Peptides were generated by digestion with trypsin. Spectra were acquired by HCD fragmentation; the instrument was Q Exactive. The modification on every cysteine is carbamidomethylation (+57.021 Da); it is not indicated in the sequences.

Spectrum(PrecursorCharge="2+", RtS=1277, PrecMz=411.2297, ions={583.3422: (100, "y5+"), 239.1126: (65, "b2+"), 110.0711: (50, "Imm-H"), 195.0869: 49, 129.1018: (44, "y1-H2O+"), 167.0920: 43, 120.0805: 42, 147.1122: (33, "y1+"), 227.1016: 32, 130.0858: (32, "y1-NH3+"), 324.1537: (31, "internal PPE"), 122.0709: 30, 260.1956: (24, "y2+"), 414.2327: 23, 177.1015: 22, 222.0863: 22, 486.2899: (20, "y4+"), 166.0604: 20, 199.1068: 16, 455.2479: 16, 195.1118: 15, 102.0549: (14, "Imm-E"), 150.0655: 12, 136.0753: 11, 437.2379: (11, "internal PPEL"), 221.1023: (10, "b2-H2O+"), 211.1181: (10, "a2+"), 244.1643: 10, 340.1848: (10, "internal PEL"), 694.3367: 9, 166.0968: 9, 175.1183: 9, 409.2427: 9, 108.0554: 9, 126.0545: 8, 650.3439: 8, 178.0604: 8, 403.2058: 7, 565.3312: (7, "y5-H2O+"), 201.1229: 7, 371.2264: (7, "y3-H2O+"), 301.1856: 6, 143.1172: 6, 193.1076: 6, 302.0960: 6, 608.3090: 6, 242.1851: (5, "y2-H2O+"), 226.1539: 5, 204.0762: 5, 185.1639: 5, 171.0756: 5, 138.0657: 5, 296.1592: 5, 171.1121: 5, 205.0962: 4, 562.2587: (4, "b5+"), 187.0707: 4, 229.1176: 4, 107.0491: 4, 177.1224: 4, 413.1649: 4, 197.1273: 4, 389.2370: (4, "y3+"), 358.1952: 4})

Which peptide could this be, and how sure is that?
THPPELK - 0.99

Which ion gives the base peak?
The signal at m/z 583.3422 corresponds to y5+, namely the last 5 residues (PPELK), charge 1+.